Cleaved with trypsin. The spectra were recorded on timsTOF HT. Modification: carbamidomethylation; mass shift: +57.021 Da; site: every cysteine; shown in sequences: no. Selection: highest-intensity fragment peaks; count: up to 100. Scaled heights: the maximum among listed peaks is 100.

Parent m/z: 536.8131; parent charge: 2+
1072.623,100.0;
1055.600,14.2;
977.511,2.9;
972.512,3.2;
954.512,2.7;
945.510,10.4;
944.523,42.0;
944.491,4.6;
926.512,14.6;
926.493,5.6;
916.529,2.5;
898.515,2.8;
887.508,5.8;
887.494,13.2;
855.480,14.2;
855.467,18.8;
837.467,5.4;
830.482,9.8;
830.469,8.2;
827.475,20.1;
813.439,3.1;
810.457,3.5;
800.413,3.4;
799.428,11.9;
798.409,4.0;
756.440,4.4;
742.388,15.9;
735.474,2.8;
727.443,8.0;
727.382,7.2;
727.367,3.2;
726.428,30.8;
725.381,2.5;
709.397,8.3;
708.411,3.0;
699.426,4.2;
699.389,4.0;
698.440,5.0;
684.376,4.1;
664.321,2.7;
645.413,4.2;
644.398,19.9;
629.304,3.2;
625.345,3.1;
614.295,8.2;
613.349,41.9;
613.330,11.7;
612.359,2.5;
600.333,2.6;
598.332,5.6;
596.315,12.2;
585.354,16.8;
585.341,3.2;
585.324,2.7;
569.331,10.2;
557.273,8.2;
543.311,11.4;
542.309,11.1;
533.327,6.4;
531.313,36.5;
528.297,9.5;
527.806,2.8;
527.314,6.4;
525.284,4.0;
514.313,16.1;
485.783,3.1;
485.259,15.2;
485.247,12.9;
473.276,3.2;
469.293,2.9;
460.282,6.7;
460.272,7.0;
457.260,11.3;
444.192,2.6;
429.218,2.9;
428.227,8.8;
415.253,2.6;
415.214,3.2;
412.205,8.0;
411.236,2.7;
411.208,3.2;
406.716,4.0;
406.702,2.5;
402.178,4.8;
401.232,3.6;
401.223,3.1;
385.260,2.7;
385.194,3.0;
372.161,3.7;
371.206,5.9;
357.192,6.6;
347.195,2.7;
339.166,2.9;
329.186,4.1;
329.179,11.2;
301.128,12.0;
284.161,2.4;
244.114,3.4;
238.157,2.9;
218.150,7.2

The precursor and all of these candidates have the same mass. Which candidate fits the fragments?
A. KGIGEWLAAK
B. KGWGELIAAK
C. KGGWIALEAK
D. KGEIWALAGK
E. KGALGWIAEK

C, sequence KGGWIALEAK.

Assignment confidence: near certain, 99%
Matched peaks: 1072.623 = precursor, 944.523 = y9, 613.349 = b6, 531.313 = y5, 726.428 = b7, 827.475 = a8, 644.398 = y6, 855.467 = b8, 585.354 = a6, 514.313 = a5, 926.512 = b9, 887.494 = y8, 596.315 = b6-17, 301.128 = internal GGW, 329.179 = y3-18, 542.309 = b5, 830.482 = y7, 528.297 = precursor-17^2, 428.227 = internal GWIA, 709.397 = b7-17, 412.205 = b4-17, 218.150 = y2, 460.272 = y4, 357.192 = internal GWI, 371.206 = internal WIA, 837.467 = b8-18, 698.440 = a7, 525.284 = b5-17, 401.232 = a4, 411.208 = b4-18, 813.439 = y7-17, 708.411 = b7-18, 429.218 = b4, 898.515 = a9, 527.806 = precursor-18^2, 347.195 = y3